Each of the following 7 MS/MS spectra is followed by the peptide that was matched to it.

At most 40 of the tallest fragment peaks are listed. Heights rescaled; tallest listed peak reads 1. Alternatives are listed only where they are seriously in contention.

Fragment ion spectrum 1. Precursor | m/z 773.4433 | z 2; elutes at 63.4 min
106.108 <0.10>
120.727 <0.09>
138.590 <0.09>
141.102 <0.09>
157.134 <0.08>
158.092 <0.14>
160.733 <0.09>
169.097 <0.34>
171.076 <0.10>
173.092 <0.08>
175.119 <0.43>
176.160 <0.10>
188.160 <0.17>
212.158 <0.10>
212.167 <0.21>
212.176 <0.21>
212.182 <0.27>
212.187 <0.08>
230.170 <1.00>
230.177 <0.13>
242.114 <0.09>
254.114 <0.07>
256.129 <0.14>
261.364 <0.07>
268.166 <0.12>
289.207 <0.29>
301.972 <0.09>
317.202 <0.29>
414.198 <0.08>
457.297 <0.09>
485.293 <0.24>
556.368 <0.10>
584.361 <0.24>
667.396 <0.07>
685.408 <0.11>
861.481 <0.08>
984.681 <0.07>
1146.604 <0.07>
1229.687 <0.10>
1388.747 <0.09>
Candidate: [+229.1629]-SPAISATSTAAAIR, probability 90%
Theoretical neutral mass: 1544.8725 Da
Precursor mass error: -0.3 ppm
Intensity explained: 44%
Precursor neutral mass: 1544.872 Da
Annotation:
- 158.092: y1-NH3
- 175.119: y1
- 230.170: tag ion
- 289.207: a1
- 317.202: b1
- 457.297: a3
- 485.293: b3
- 667.396: b5-H2O
- 685.408: b5
- 861.481: y9
- 1229.687: y13

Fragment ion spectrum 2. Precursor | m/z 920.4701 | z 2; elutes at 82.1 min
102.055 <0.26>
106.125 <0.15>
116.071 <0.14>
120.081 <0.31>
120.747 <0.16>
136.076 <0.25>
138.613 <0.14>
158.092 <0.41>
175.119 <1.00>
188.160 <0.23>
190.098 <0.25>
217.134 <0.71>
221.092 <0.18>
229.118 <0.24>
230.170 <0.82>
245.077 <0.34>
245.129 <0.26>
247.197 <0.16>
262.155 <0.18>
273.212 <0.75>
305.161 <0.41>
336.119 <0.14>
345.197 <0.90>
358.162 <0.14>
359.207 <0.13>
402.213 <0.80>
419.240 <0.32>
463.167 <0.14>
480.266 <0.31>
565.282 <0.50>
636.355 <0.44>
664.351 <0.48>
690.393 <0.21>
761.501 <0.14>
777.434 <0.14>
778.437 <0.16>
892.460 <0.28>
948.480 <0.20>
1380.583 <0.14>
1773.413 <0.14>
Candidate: [+229.1629]-DYGVLDEETGIPFR, probability 99%
Theoretical neutral mass: 1838.9253 Da
Precursor mass error: +0.2 ppm
Intensity explained: 76%
Precursor neutral mass: 1838.926 Da
Annotation:
- 102.055: Imm-E
- 120.081: Imm-F
- 136.076: Imm-Y
- 158.092: y1-NH3
- 175.119: y1
- 217.134: internal-PF-CO
- 221.092: internal-YG
- 229.118: internal-LD
- 230.170: tag ion
- 245.077: internal-DE
- 245.129: internal-PF
- 305.161: y2-NH3
- 345.197: b1
- 358.162: internal-LDE
- 402.213: y3-NH3
- 419.240: y3
- 480.266: a2
- 565.282: b3
- 636.355: a4
- 664.351: b4
- 690.393: y6
- 777.434: b5
- 892.460: b6
- 948.480: y8

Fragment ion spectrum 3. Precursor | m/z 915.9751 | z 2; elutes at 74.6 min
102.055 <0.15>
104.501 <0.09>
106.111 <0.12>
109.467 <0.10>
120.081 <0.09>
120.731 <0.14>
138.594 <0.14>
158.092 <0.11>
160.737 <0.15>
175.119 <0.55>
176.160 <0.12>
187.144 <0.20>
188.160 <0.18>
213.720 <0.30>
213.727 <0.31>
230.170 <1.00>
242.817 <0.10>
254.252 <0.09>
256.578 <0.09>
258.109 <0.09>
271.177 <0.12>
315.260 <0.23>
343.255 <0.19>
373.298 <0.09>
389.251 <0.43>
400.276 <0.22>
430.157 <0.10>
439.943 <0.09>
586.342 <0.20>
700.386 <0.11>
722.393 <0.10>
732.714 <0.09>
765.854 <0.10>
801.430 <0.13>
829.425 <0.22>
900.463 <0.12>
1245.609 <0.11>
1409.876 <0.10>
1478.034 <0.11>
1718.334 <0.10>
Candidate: [+229.1629]-LGADNEAQEAVDTLR, probability 99%
Theoretical neutral mass: 1829.9322 Da
Precursor mass error: +1.9 ppm
Intensity explained: 57%
Precursor neutral mass: 1829.936 Da
Annotation:
- 102.055: Imm-E
- 158.092: y1-NH3
- 175.119: y1
- 230.170: tag ion
- 271.177: y2-NH3
- 315.260: a1
- 343.255: b1
- 389.251: y3
- 400.276: b2
- 430.157: internal-ADNE
- 586.342: b4
- 700.386: b5
- 801.430: a6
- 829.425: b6
- 900.463: b7
- 1245.609: y11

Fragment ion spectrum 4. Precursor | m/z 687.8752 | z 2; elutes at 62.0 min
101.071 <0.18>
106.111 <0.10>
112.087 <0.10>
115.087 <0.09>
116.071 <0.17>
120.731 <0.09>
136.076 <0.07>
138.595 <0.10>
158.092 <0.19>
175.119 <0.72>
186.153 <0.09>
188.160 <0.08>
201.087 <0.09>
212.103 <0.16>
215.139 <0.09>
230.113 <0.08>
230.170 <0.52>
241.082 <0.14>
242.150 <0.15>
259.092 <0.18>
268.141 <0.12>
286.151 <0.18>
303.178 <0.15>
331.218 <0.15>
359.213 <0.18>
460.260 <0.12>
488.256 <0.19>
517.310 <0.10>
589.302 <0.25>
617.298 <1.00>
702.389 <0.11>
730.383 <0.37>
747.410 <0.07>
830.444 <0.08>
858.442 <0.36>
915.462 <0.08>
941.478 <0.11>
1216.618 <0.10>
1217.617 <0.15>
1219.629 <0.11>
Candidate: [+229.1629]-EEELQTIQR, probability 99%
Theoretical neutral mass: 1373.7353 Da
Precursor mass error: +0.4 ppm
Intensity explained: 80%
Precursor neutral mass: 1373.736 Da
Annotation:
- 101.071: Imm-Q
- 112.087: Imm-R-NH3
- 158.092: y1-NH3
- 175.119: y1
- 212.103: internal-QT-H2O
- 215.139: internal-TI
- 230.113: internal-QT
- 230.170: tag ion
- 241.082: internal-EE-H2O
- 242.150: internal-LQ
- 259.092: internal-EE
- 286.151: y2-NH3
- 303.178: y2
- 331.218: a1
- 359.213: b1
- 460.260: a2
- 488.256: b2
- 517.310: y4
- 589.302: a3
- 617.298: b3
- 702.389: a4
- 730.383: b4
- 830.444: a5
- 858.442: b5
- 941.478: b6-H2O

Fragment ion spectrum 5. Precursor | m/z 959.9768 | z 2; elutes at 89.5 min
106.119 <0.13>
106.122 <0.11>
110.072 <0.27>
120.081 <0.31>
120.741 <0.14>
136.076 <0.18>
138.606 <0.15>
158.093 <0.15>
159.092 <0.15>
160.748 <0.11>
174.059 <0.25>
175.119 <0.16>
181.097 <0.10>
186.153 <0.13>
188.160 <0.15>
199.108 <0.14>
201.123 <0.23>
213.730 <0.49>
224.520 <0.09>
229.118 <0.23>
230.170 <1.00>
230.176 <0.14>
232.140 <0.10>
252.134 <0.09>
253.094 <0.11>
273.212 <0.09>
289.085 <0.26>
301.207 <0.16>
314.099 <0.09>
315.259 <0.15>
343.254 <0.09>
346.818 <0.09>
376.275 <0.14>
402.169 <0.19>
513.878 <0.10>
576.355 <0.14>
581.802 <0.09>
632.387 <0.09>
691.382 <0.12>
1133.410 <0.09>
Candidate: [+42.0106]-MDLIFSQDVHDAEK[+229.1629], probability 90%
Theoretical neutral mass: 1917.9345 Da
Precursor mass error: +2.4 ppm
Intensity explained: 38%
Precursor neutral mass: 1917.939 Da
Annotation:
- 110.072: Imm-H
- 120.081: Imm-F
- 174.059: b1
- 230.170: tag ion
- 289.085: b2
- 376.275: y1
- 402.169: b3
- 576.355: y3
- 691.382: y4

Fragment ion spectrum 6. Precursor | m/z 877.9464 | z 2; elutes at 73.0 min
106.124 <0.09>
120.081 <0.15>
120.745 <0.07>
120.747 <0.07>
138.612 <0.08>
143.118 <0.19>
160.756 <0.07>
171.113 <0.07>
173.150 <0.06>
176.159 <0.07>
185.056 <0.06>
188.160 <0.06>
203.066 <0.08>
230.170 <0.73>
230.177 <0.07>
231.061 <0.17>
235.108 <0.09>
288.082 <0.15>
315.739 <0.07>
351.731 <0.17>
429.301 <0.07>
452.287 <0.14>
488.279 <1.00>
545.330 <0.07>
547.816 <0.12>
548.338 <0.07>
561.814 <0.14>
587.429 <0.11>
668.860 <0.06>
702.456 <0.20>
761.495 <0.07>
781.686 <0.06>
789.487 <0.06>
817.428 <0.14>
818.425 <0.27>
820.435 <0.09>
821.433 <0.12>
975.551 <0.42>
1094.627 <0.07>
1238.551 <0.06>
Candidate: [+229.1629]-K[+229.1629]DSADFVDDGLD, probability 99%
Theoretical neutral mass: 1753.8776 Da
Precursor mass error: +0.4 ppm
Intensity explained: 35%
Precursor neutral mass: 1753.878 Da
Annotation:
- 120.081: Imm-F
- 230.170: tag ion
- 288.082: internal-DDG
- 561.814: b6^2
- 587.429: b1
- 668.860: b8^2
- 702.456: b2
- 761.495: a3
- 789.487: b3
- 975.551: b5

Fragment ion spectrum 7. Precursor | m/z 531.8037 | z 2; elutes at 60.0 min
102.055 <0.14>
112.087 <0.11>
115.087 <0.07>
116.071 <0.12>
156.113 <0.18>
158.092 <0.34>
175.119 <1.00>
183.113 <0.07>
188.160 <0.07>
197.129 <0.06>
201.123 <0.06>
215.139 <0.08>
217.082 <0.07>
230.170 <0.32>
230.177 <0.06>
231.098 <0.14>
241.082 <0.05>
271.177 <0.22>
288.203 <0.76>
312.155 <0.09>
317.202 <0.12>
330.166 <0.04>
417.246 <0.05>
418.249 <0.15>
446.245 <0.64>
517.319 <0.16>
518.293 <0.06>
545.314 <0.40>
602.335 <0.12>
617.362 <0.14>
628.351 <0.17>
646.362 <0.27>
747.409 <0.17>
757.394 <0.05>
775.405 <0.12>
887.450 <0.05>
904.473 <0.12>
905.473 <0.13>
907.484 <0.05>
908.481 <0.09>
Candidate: [+229.1629]-SEVTELR, probability 99%
Theoretical neutral mass: 1061.5920 Da
Precursor mass error: +0.8 ppm
Intensity explained: 82%
Precursor neutral mass: 1061.593 Da
Annotation:
- 102.055: Imm-E
- 112.087: Imm-R-NH3
- 158.092: y1-NH3
- 175.119: y1
- 183.113: internal-VT-H2O
- 201.123: internal-VT
- 230.170: tag ion
- 231.098: internal-TE
- 271.177: y2-NH3
- 288.203: y2
- 312.155: internal-EVT-H2O
- 317.202: b1
- 330.166: internal-EVT
- 417.246: y3
- 418.249: a2
- 446.245: b2
- 517.319: a3
- 518.293: y4
- 545.314: b3
- 617.362: y5
- 628.351: b4-H2O
- 646.362: b4
- 747.409: a5
- 757.394: b5-H2O
- 775.405: b5

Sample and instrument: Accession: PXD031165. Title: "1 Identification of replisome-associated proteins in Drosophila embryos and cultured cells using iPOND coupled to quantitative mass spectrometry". Species: Drosophila melanogaster. Sample details: material: whole embryos; time: 3-5 h after egg laying (post-MZT); extract: iPOND streptavidin pull-down of EdU-labelled nascent chromatin; multiplexed conditions: EdU pulse and thymidine chase replicates. Proteolytic enzyme: trypsin. The spectra were recorded with HCD fragmentation.